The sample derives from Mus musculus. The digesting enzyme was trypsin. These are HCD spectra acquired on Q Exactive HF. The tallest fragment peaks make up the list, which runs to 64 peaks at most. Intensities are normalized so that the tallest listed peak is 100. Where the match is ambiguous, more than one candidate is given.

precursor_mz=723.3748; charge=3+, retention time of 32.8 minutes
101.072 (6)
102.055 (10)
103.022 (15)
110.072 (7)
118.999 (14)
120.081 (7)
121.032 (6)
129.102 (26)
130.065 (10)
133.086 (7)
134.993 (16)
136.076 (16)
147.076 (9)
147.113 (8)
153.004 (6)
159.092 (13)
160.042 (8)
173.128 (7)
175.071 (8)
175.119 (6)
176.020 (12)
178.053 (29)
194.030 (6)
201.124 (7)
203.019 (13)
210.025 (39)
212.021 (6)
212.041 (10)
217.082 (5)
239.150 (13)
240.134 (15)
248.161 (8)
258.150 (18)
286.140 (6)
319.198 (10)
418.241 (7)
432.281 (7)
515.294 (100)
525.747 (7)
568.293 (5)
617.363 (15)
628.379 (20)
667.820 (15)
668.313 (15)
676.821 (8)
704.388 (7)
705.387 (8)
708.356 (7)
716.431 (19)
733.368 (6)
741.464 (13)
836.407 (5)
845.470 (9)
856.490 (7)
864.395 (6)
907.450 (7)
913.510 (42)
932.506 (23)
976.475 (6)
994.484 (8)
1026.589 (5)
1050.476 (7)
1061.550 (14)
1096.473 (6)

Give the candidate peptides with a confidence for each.
#1 SSYEKLQASLESEVNALATK [99%]

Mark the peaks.
m/z 101.072: imm. Q
m/z 102.055: imm. E
m/z 129.102: y1-H2O
m/z 136.076: imm. Y
m/z 147.076: a2
m/z 147.113: y1
m/z 175.071: b2
m/z 248.161: y2
m/z 319.198: y3
m/z 432.281: y4
m/z 617.363: y6
m/z 708.356: b6
m/z 716.431: y7
m/z 845.470: y8
m/z 907.450: b8
m/z 932.506: y9
m/z 976.475: b9-H2O
m/z 994.484: b9
m/z 1061.550: y10

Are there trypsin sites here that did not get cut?
Number missed: 1, directly after K5.

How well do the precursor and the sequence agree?
The mass error is +0.8 ppm, as the calculated m/z is 723.3742.

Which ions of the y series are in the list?
y1, y2, y3, y4, y6, y7, y8, y9 and y10.